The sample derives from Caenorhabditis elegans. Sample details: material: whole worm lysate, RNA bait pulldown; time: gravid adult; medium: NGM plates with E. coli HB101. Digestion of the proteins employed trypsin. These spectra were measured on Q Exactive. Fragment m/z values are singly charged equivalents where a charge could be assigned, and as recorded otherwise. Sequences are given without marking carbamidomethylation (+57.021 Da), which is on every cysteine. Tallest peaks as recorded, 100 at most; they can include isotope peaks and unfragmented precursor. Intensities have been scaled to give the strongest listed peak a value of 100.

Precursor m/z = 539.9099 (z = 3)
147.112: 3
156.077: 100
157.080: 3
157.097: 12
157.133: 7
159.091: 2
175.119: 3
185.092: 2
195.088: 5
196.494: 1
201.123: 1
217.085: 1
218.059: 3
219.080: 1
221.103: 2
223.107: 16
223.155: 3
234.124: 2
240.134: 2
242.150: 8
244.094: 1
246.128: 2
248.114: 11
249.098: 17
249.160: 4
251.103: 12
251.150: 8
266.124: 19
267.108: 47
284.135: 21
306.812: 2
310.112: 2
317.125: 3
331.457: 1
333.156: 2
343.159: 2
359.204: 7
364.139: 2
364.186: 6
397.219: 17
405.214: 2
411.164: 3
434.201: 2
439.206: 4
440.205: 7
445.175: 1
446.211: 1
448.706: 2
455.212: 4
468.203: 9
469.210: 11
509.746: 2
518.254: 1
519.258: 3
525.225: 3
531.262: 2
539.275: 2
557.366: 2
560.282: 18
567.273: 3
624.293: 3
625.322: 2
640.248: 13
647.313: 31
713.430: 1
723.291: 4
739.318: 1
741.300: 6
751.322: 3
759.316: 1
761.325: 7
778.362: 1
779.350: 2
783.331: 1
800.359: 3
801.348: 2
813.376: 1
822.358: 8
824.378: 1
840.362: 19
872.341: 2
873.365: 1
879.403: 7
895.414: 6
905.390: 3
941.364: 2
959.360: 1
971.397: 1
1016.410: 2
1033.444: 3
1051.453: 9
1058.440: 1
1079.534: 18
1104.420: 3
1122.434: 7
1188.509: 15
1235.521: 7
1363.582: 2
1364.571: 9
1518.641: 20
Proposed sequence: VGCLHGN(deam)TMSYIQH - 99%
Modified residues: deamidation on N7 | Elemental formula: C68H104N20O22S2 | Theoretical neutral mass: 1616.7075 Da | Error: +0.2 ppm | Backbone bonds with an ion: 13 of 13 | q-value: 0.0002 | Taxon: Caenorhabditis elegans | Measured neutral mass: 1616.708 Da | Order taken from the database: none
Fragment ions:
156.077 y1
284.135 y2
397.219 y3
560.282 y4
647.313 y5
778.362 y6
879.403 y7
440.205 y7²⁺
1051.453 y9
1188.509 y10
1518.641 y13
157.097 b2
317.125 b3
567.273 b5
624.293 b6
739.318 b7
840.362 b8
971.397 b9
1058.440 b10
266.124 y2-H2O
267.108 y2-NH3
761.325 y6-NH3
1033.444 y9-H2O
822.358 b8-H2O
539.275 a5
195.088 int HG
218.059 int GC
219.080 int MS
223.107 int SY-CO
223.155 int LH-CO
242.150 int IQ
251.103 int SY
251.150 int LH
310.112 int HGN(deam)
364.186 int SYI
405.214 int YIQ
411.164 int HGN(deam)T
468.203 int GCLH
157.080 y1+i